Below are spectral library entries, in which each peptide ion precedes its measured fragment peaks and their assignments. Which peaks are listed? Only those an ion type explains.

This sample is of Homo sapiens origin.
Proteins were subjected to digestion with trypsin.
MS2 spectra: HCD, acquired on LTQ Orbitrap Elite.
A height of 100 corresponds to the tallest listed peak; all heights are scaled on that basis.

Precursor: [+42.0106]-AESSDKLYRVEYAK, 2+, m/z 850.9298
102.056 30 immonium E
114.055 23 b1
129.103 100 y1-H2O
130.086 24 y1-NH3
136.076 21 immonium Y
147.113 50 y1
200.139 11 y2-H2O
218.150 32 y2
243.098 29 b2
312.120 14 b3-H2O
330.131 14 b3
381.213 42 y3
399.152 12 b4-H2O
510.254 14 y4
585.338 53 y9^2
660.826 28 b11^2
686.371 13 y11^2
729.884 34 y12^2
742.360 19 b12^2
755.363 11 b7-H2O
765.432 15 y6
773.373 13 b7
777.873 25 b13^2
794.403 14 y13^2
841.925 41 prec-H2O^2
928.491 30 y7
1041.575 35 y8
1169.672 14 y9
1320.642 25 b11
1371.723 12 y11
1554.749 10 b13
Est. probability: 0.99

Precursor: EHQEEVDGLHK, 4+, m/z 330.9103
101.071 11 immonium Q
102.055 51 a1
110.072 100 immonium H
129.103 36 y1-H2O
130.087 23 y1-NH3
147.113 27 y1
199.132 7 y3^2
227.643 65 y4^2
249.098 84 b2-H2O
251.151 11 internal LH
266.161 30 y2-H2O
267.109 20 b2
276.151 19 y5-H2O^2
276.644 12 y5-NH3^2
284.172 43 y2
285.155 46 y5^2
308.172 14 internal GLH
334.691 10 y6^2
377.156 31 b3-H2O
390.206 17 y7-H2O^2
397.257 7 y3
423.202 14 internal DGLH
454.278 53 y4
506.199 13 b4-H2O
524.211 9 b4
551.297 12 y5-H2O
569.306 47 y5
Est. probability: 0.99

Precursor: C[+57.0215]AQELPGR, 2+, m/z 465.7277
101.071 17 immonium Q
133.043 39 a1
175.119 19 y1
200.103 4 internal AQ
204.080 100 a2
214.065 7 b2-H2O
232.076 46 b2
232.141 9 y2
240.099 3 internal QE-H2O
258.109 13 internal QE
312.167 21 y3-NH3
329.193 85 y3
341.187 20 y6-H2O^2
343.108 5 b3-NH3
360.135 25 b3
442.278 52 y4
456.720 10 prec-H2O^2
489.176 9 b4
553.308 10 y5-H2O
571.320 63 y5
681.367 10 y6-H2O
682.352 34 y6-NH3
699.379 88 y6
770.417 26 y7
Est. probability: 0.99